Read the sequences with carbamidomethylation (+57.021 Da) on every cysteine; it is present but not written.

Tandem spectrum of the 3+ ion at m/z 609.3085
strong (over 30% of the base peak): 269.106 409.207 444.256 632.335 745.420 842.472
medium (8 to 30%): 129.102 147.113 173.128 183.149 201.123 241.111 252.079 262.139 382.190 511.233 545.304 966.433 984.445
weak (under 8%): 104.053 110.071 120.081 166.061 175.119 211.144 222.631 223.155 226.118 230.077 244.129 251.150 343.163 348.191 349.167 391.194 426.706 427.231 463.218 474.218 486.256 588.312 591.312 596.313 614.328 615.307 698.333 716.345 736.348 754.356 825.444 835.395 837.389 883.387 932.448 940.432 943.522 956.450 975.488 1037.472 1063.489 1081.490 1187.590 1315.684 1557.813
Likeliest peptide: MHIEKDETPLSTPTAR
How sure: confident
Next best: -
Chemical formula: C77H128N22O27S
Theoretical neutral mass: 1824.9040 Da
Backbone bonds with an ion: 12 of 15
Peak identities: 632.335 -> y6+, 842.472 -> y8+, 269.106 -> b2+, 444.256 -> y4+, 745.420 -> y7+, 382.190 -> b3+, 183.149 -> PL-CO internal, 545.304 -> y5+, 984.445 -> b8+, 201.123 -> LS internal, 966.433 -> b8-H2O+, 173.128 -> LS-CO internal, 511.233 -> b4+, 241.111 -> a2+, 110.071 -> immonium H, 211.144 -> PL internal, 175.119 -> y1+, 427.231 -> y4-NH3+, 1081.490 -> b9+, 736.348 -> b6-H2O+, 1187.590 -> y11+, 956.450 -> a8+, 943.522 -> y9+, 1315.684 -> y12+, 222.631 -> y4++, 474.218 -> KDET internal, 244.129 -> KD internal, 1557.813 -> y14+, 1063.489 -> b9-H2O+, 615.307 -> y6-NH3+, 104.053 -> immonium M, 754.356 -> b6+, 825.444 -> y8-NH3+, 223.155 -> HI-CO internal, 251.150 -> HI internal, 486.256 -> IEKD internal, 614.328 -> y6-H2O+

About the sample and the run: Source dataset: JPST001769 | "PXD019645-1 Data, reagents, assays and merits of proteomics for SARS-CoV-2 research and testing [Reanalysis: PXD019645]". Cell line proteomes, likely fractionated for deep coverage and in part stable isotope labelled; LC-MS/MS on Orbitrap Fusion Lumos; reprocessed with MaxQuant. The digesting enzyme was trypsin. Spectra from Orbitrap Fusion Lumos.